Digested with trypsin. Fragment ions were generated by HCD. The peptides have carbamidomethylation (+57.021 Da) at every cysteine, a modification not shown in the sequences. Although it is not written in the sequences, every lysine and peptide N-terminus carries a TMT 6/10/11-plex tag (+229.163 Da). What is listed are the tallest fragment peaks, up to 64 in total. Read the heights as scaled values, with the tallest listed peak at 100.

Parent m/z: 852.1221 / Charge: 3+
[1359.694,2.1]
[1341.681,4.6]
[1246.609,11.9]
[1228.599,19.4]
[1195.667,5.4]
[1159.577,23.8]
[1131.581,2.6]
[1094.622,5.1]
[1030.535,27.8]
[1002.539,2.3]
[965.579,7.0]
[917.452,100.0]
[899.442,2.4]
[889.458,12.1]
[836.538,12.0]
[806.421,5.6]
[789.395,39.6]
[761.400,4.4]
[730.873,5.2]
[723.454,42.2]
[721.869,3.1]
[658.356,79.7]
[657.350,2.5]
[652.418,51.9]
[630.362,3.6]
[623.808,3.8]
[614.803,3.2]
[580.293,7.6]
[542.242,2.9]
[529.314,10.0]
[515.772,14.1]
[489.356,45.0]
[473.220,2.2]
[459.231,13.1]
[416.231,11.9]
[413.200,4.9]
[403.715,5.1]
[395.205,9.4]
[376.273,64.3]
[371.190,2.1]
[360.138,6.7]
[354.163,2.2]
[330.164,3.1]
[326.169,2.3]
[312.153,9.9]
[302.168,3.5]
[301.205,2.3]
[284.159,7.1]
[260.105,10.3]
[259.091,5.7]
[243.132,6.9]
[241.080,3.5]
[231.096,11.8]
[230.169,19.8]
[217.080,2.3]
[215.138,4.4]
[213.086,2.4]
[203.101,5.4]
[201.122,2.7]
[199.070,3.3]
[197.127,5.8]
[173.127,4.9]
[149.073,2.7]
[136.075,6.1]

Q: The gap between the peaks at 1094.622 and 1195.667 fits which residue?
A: The peaks are 101.045 apart, matching threonine (T) with residue mass 101.048.

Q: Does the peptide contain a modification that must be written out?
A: No, none.

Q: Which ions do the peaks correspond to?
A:
136.08: imm. Y
173.13: int. SL-28
197.13: int. LT-18
199.07: int. ES-18
201.12: int. SL
203.10: int. TE-28
213.09: int. TE-18
215.14: int. LT
217.08: int. ES
230.17: whole tag
231.10: int. TE
241.08: int. EE-18
243.13: int. LE
259.09: int. EE
260.11: int. MQ
284.16: int. SLT-18
301.21: b1
302.17: int. SLT
312.15: int. IES-18
330.16: int. IES
360.14: int. TEE
371.19: int. QIE
376.27: y1
416.23: b2
473.22: int. LTEE
489.36: y2
529.31: b3
630.36: a4
652.42: y3
658.36: b4
723.45: y4
761.40: a5
789.40: b5
836.54: y5
889.46: a6
899.44: b6-18
917.45: b6
965.58: y6
1002.54: a7
1030.54: b7
1094.62: y7
1131.58: a8
1159.58: b8
1195.67: y8
1228.60: b9-18
1246.61: b9
1341.68: b10-18
1359.69: b10

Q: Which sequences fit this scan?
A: {"ADLEMQIESLTEELAYLK": 0.99}

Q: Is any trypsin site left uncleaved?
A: It has none.

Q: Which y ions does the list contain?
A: y1, y2, y3, y4, y5, y6, y7 and y8.

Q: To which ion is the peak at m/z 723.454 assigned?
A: m/z 723.454 is due to y4, that is, the last 4 residues (AYLK), charge 1+.

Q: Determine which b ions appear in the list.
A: b1, b2, b3, b4, b5, b6, b7, b8, b9 and b10.